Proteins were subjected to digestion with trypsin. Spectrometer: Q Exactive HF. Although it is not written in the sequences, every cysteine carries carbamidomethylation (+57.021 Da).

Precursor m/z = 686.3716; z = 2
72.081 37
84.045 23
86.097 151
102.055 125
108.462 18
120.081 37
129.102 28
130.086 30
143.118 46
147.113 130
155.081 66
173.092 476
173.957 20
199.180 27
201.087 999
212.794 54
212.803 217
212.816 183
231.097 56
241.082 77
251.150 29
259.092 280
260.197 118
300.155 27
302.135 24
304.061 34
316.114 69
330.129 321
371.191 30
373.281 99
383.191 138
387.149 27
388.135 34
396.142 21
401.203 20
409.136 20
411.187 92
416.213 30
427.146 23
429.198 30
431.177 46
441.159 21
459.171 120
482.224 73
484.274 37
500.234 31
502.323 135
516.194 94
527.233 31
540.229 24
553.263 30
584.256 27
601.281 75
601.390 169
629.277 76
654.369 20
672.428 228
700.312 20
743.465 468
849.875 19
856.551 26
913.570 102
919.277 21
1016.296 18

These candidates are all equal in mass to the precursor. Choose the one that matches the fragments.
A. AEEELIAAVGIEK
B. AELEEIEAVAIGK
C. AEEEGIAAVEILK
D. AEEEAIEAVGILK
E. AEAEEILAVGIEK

Candidate C.

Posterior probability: 0.99
Peaks accounted for: imm V = 72.081 | imm E-H2O = 84.045 | imm L/I = 86.097 | imm E = 102.055 | y1-H2O = 129.102 | y1-NH3 = 130.086 | y1 = 147.113 | a2 = 173.092 | b2 = 201.087 | internal EE-CO = 231.097 | internal EE-H2O = 241.082 | internal EE = 259.092 | y2 = 260.197 | internal EGI = 300.155 | a3 = 302.135 | internal EEG = 316.114 | b3 = 330.129 | internal EGIA = 371.191 | y3 = 373.281 | internal EEE = 388.135 | internal EEGI = 429.198 | a4 = 431.177 | b4-H2O = 441.159 | b4 = 459.171 | y4 = 502.323 | b5 = 516.194 | a6 = 601.281 | y5 = 601.390 | b6 = 629.277 | y6 = 672.428 | b7 = 700.312 | y7 = 743.465 | y8 = 856.551 | y9 = 913.570